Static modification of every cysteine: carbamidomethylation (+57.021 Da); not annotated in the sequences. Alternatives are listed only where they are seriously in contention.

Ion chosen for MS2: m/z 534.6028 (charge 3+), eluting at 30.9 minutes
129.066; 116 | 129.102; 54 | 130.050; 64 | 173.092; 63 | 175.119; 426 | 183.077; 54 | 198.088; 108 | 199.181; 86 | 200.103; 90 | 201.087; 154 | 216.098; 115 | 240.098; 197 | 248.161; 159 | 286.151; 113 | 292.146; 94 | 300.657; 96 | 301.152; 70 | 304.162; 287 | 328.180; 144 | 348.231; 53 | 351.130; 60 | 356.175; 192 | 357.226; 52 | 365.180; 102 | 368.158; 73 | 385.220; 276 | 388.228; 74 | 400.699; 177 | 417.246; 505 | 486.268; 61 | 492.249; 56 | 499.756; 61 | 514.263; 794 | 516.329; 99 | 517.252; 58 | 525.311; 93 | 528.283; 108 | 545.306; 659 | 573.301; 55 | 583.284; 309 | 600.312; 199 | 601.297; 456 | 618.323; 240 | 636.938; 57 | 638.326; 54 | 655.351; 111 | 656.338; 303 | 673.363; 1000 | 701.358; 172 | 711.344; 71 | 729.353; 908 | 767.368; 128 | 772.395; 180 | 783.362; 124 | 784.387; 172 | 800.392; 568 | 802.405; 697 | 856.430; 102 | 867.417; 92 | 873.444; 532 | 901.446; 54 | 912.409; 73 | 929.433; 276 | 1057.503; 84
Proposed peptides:
#1 REVESQAQ[Deamidated]QQLER (99%)
Elemental formula: C64H108N22O26
Precursor mass error: +3.8 ppm
Cleavages seen: 11 of 12
Source protein: Voltage-dependent L-type calcium channel subunit beta-3 (CACNB3, P54284)
Position in protein: 42-54
Fragment matches:
| m/z | ion |
|---|---|
| 173.092 | AQ[Deamidated]-CO internal |
| 175.119 | y1 |
| 198.088 | SQ-H2O internal |
| 200.103 | QA internal |
| 201.087 | AQ[Deamidated] internal |
| 216.098 | SQ internal |
| 286.151 | b2 |
| 292.146 | b5-H2O^2+ |
| 301.152 | b5^2+ |
| 304.162 | y2 |
| 328.180 | y5-H2O^2+ |
| 356.175 | b6-H2O^2+ |
| 357.226 | a3 |
| 365.180 | b6^2+ |
| 385.220 | b3 |
| 400.699 | b7^2+ |
| 417.246 | y3 |
| 486.268 | a4 |
| 492.249 | y8-H2O^2+ |
| 514.263 | b4 |
| 528.283 | y4-NH3 |
| 545.306 | y4 |
| 573.301 | a5 |
| 583.284 | b5-H2O |
| 601.297 | b5 |
| 655.351 | y5-H2O |
| 656.338 | y5-NH3 |
| 673.363 | y5 |
| 701.358 | a6 |
| 711.344 | b6-H2O |
| 729.353 | b6 |
| 772.395 | a7 |
| 783.362 | b7-NH3 |
| 800.392 | b7 |
| 802.405 | y6 |
| 873.444 | y7 |
| 912.409 | b8-NH3 |
| 929.433 | b8 |

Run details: Source organism: Homo sapiens. The sample was digested using trypsin. Fragmentation mode: HCD.